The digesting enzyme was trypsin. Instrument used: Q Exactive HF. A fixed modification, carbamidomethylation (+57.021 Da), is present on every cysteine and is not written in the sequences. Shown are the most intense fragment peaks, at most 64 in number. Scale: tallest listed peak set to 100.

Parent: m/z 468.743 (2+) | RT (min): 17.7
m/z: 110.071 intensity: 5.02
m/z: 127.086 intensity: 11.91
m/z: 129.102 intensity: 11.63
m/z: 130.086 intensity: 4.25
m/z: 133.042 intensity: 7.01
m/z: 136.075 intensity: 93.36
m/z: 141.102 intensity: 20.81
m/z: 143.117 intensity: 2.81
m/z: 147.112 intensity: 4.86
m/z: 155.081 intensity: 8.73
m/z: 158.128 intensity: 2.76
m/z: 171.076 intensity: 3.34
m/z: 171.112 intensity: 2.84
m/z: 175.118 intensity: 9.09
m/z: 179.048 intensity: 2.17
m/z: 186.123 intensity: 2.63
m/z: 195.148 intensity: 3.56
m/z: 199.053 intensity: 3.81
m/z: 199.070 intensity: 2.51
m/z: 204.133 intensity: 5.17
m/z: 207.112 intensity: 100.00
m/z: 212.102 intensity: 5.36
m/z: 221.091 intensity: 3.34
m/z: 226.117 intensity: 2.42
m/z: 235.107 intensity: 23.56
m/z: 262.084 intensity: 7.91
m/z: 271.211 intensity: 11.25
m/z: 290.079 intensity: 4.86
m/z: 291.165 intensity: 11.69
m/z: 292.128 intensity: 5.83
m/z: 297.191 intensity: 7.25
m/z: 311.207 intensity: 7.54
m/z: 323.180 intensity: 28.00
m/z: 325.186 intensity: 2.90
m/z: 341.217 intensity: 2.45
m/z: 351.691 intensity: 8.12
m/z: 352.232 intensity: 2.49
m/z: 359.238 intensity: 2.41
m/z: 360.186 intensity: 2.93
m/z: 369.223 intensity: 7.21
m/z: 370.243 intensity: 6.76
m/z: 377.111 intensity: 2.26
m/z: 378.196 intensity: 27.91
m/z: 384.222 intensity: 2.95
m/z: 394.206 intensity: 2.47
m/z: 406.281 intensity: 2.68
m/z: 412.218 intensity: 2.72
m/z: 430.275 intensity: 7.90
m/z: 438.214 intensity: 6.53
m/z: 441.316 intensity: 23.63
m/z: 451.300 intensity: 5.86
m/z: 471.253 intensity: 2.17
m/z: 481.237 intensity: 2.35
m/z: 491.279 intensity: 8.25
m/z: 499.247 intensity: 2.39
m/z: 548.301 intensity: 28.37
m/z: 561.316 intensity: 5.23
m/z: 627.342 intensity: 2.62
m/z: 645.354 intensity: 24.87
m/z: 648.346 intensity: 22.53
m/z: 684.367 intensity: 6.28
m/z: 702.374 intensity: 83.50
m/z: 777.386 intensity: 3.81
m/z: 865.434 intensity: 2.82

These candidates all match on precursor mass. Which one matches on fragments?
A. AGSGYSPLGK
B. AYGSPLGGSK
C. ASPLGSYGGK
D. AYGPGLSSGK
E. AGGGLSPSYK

Candidate D.

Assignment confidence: very high
Peak annotations: 147.112 -> y1, 204.133 -> y2, 291.165 -> y3, 378.196 -> y4, 491.279 -> y5, 548.301 -> y6, 645.354 -> y7, 323.180 -> y7++, 702.374 -> y8, 351.691 -> y8++, 865.434 -> y9, 235.107 -> b2, 292.128 -> b3, 129.102 -> y1-H2O, 130.086 -> y1-NH3, 186.123 -> y2-H2O, 360.186 -> y4-H2O, 627.342 -> y7-H2O, 684.367 -> y8-H2O, 207.112 -> a2, 127.086 -> int GP-CO, 143.117 -> int GL-CO, 155.081 -> int GP, 171.112 -> int GL, 212.102 -> int GPG, 221.091 -> int YG, 325.186 -> int GPGL, 499.247 -> int PGLSSG, 136.075 -> immonium Y